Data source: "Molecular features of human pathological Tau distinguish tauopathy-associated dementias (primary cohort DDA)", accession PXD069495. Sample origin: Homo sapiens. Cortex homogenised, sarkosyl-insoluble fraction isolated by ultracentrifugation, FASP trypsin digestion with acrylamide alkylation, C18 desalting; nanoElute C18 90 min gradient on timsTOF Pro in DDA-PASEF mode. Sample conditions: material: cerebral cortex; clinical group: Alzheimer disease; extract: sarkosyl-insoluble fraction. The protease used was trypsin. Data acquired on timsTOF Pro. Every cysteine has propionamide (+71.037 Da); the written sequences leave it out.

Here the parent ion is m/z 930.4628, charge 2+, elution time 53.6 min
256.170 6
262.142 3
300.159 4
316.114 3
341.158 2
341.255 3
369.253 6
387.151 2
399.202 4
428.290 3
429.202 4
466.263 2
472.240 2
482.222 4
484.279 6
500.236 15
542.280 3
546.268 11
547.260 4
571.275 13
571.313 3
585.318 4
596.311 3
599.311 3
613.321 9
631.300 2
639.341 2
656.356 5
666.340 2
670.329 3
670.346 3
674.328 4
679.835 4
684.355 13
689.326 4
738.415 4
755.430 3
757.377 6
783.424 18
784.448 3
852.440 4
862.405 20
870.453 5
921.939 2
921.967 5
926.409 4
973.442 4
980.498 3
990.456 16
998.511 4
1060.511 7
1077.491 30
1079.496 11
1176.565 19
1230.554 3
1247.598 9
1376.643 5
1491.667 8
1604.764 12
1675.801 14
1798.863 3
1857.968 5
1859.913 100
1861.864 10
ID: AVALDEAISQSTQFHDK, probability 0.60; or AVALEDAISQSTQFHDK, probability 0.40
The peaks leave doubt about the order of one residue pair.
Measured neutral mass: 1858.911 Da
Labelled peaks, taking the likeliest candidate:
256.170 6 ?
262.142 3 y(2)
300.159 4 ?
316.114 3 internal DEA
341.158 2 ?
341.255 3 ?
369.253 6 ?
387.151 2 ?
399.202 4 y(3)
428.290 3 ?
429.202 4 ?
466.263 2 ?
472.240 2 ?
482.222 4 ?
484.279 6 ?
500.236 15 ?
542.280 3 ?
546.268 11 y(4)
547.260 4 ?
571.275 13 ?
571.313 3 ?
585.318 4 ?
596.311 3 ?
599.311 3 b(6)
613.321 9 ?
631.300 2 y(11)++
639.341 2 ?
656.356 5 ?
666.340 2 ?
670.329 3 ?
670.346 3 b(7)
674.328 4 y(5)
679.835 4 ?
684.355 13 ?
689.326 4 ?
738.415 4 ?
755.430 3 a(8)
757.377 6 y(6)-H2O
783.424 18 b(8)
784.448 3 ?
852.440 4 b(9)-H2O
862.405 20 y(7)
870.453 5 b(9)
921.939 2 p-NH3++
921.967 5 ?
926.409 4 ?
973.442 4 y(8)-NH3
980.498 3 b(10)-H2O
990.456 16 y(8)
998.511 4 b(10)
1060.511 7 ?
1077.491 30 y(9)
1079.496 11 ?
1176.565 19 ?
1230.554 3 ?
1247.598 9 ?
1376.643 5 ?
1491.667 8 ?
1604.764 12 ?
1675.801 14 ?
1798.863 3 ?
1857.968 5 ?
1859.913 100 p
1861.864 10 ?